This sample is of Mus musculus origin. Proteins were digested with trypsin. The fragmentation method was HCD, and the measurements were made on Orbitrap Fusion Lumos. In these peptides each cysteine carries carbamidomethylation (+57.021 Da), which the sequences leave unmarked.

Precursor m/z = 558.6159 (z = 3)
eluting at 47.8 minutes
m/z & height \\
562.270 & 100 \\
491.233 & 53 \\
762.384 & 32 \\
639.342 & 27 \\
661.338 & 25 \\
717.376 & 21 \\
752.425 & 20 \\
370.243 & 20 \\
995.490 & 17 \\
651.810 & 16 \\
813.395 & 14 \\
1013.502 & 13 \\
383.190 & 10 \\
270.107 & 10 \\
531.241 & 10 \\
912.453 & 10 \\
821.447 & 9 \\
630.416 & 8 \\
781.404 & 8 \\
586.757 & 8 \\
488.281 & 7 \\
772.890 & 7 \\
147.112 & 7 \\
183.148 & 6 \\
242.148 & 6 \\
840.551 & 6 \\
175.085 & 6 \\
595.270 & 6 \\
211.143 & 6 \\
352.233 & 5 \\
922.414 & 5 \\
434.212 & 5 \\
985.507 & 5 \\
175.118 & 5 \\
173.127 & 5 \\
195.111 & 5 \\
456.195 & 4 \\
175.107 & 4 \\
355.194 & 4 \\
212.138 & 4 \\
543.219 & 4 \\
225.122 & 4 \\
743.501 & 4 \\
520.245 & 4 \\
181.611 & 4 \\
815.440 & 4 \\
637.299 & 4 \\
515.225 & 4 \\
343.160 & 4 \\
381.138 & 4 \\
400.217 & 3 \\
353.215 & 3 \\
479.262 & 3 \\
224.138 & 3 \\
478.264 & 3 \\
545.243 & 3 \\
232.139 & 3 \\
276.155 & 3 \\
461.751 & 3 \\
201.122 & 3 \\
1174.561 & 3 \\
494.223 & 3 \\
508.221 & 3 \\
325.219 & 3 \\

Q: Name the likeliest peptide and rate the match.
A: KLQPGDLCTVAGW[Oxidation]GR (90%)

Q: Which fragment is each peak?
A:
* 173.13 = internal TV-CO
* 175.12 = y(1)
* 201.12 = internal TV
* 232.14 = y(2)
* 242.15 = internal LQ
* 270.11 = internal PGD
* 352.23 = b(3)-H2O
* 353.22 = b(3)-NH3
* 370.24 = b(3)
* 383.19 = internal PGDL
* 434.21 = y(3)
* 491.23 = y(4)
* 543.22 = internal PGDLC
* 545.24 = y(5)-NH3
* 562.27 = y(5)
* 595.27 = y(11)-H2O^2
* 639.34 = b(6)
* 661.34 = y(6)
* 752.43 = b(7)
* 762.38 = y(7)
* 912.45 = b(8)
* 922.41 = y(8)
* 985.51 = a(9)
* 995.49 = b(9)-H2O
* 1013.50 = b(9)